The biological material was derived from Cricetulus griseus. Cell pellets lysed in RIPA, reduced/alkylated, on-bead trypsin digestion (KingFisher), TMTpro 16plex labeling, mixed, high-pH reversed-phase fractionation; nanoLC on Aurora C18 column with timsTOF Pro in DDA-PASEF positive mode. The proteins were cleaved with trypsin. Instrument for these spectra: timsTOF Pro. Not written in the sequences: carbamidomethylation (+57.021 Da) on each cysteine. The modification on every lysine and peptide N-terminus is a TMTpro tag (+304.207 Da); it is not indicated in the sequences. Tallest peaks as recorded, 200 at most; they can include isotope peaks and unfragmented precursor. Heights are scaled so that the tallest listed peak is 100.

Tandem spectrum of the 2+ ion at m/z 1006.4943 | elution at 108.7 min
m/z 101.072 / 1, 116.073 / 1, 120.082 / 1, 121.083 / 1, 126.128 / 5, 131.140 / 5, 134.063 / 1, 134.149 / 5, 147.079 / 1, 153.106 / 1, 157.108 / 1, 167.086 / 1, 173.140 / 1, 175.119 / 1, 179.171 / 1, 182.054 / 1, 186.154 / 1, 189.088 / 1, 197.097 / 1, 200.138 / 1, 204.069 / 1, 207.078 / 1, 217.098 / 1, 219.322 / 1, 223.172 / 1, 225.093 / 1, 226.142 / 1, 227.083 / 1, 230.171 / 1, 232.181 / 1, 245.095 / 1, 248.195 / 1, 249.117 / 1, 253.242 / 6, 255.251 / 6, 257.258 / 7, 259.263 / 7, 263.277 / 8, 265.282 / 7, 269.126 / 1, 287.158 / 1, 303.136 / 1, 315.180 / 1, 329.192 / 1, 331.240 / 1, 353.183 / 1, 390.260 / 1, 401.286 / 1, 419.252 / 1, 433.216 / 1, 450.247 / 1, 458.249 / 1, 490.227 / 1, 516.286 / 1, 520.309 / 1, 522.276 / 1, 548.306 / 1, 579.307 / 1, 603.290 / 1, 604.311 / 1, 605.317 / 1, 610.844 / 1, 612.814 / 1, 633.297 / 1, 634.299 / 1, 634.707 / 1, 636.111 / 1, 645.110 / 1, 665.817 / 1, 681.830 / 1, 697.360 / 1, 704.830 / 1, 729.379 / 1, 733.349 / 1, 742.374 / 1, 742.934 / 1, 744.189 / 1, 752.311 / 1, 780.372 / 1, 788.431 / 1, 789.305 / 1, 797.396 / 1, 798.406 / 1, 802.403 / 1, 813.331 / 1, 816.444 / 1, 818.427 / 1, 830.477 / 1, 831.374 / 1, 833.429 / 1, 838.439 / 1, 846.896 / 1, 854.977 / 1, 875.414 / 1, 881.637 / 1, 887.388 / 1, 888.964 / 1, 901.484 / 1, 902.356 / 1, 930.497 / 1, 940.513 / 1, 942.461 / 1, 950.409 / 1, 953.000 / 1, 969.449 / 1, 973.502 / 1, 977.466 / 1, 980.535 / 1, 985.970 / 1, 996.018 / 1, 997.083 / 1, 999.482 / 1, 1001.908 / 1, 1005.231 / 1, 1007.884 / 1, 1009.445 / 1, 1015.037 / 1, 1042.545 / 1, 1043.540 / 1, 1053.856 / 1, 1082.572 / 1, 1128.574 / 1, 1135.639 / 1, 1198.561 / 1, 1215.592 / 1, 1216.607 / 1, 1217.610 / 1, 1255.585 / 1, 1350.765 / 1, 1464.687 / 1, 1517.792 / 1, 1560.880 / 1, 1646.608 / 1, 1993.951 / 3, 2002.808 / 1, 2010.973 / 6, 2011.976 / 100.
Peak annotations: Q immonium 101.072 | F immonium 120.082 | tag reporter 126.128 | tag reporter 131.140 | tag reporter 134.149 | y1-H2O 157.108 | y1 175.119 | b1 419.252 | y3-NH3 433.216 | y3 450.247 | a2 520.309 | b2 548.306 | b3 605.317 | y5-NH3 633.297 | y5-NH3+i 634.299 | b5-NH3 742.374 | y6-NH3 780.372 | y6 797.396 | y6+i 798.406 | y8 969.449 | b9-H2O 1082.572 | b10-NH3 1198.561 | b10 1215.592 | y14 1464.687 | parent 2011.976
Best hit: NEGPGGNLGDFAEFQR [low, 60%]; alternatively something unlisted [low, 40%]